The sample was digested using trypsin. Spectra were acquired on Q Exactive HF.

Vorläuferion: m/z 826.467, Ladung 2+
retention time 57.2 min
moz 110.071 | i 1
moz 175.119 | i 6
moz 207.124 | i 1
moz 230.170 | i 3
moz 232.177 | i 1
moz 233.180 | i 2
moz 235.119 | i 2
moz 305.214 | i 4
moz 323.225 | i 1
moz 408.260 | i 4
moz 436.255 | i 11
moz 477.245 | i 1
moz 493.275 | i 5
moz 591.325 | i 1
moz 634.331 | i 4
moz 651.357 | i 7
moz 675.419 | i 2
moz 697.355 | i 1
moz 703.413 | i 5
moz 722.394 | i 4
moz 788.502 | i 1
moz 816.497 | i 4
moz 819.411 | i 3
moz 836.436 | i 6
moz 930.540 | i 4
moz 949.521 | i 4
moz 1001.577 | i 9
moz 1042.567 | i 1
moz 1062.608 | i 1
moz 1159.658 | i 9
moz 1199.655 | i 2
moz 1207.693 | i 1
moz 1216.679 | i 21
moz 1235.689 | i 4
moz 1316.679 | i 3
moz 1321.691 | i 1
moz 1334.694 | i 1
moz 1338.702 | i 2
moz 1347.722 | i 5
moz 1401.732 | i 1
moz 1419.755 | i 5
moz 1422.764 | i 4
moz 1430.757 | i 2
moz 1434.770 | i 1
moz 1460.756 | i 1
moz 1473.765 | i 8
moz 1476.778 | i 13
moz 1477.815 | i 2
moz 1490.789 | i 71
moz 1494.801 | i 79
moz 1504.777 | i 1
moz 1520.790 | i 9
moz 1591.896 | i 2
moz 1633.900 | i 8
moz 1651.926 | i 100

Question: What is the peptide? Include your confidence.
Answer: (+304.21)-MGPLINAPHLER
Posterior probability: 0.99

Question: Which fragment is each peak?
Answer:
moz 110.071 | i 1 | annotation immonium H
moz 175.119 | i 6 | annotation y1
moz 207.124 | i 1 | annotation ?
moz 230.170 | i 3 | annotation ?
moz 232.177 | i 1 | annotation ?
moz 233.180 | i 2 | annotation ?
moz 235.119 | i 2 | annotation ?
moz 305.214 | i 4 | annotation cleaved tag
moz 323.225 | i 1 | annotation ?
moz 408.260 | i 4 | annotation a1
moz 436.255 | i 11 | annotation b1
moz 477.245 | i 1 | annotation internal-PHLE
moz 493.275 | i 5 | annotation b2
moz 591.325 | i 1 | annotation ?
moz 634.331 | i 4 | annotation y5-NH3
moz 651.357 | i 7 | annotation y5
moz 675.419 | i 2 | annotation a4
moz 697.355 | i 1 | annotation ?
moz 703.413 | i 5 | annotation b4
moz 722.394 | i 4 | annotation y6
moz 788.502 | i 1 | annotation a5
moz 816.497 | i 4 | annotation b5
moz 819.411 | i 3 | annotation y7-NH3
moz 836.436 | i 6 | annotation y7
moz 930.540 | i 4 | annotation b6
moz 949.521 | i 4 | annotation y8
moz 1001.577 | i 9 | annotation b7
moz 1042.567 | i 1 | annotation ?
moz 1062.608 | i 1 | annotation y9
moz 1159.658 | i 9 | annotation y10
moz 1199.655 | i 2 | annotation y11-NH3
moz 1207.693 | i 1 | annotation a9
moz 1216.679 | i 21 | annotation y11
moz 1235.689 | i 4 | annotation b9
moz 1316.679 | i 3 | annotation ?
moz 1321.691 | i 1 | annotation ?
moz 1334.694 | i 1 | annotation ?
moz 1338.702 | i 2 | annotation ?
moz 1347.722 | i 5 | annotation ?
moz 1401.732 | i 1 | annotation ?
moz 1419.755 | i 5 | annotation ?
moz 1422.764 | i 4 | annotation ?
moz 1430.757 | i 2 | annotation ?
moz 1434.770 | i 1 | annotation ?
moz 1460.756 | i 1 | annotation ?
moz 1473.765 | i 8 | annotation ?
moz 1476.778 | i 13 | annotation ?
moz 1477.815 | i 2 | annotation b11
moz 1490.789 | i 71 | annotation ?
moz 1494.801 | i 79 | annotation ?
moz 1504.777 | i 1 | annotation ?
moz 1520.790 | i 9 | annotation ?
moz 1591.896 | i 2 | annotation ?
moz 1633.900 | i 8 | annotation ?
moz 1651.926 | i 100 | annotation parent

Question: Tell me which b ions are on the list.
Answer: b1, b2, b4, b5, b6, b7, b9 and b11.

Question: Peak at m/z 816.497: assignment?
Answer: The signal at m/z 816.497 is annotated b5: the first 5 residues (MGPLI), charge 1+.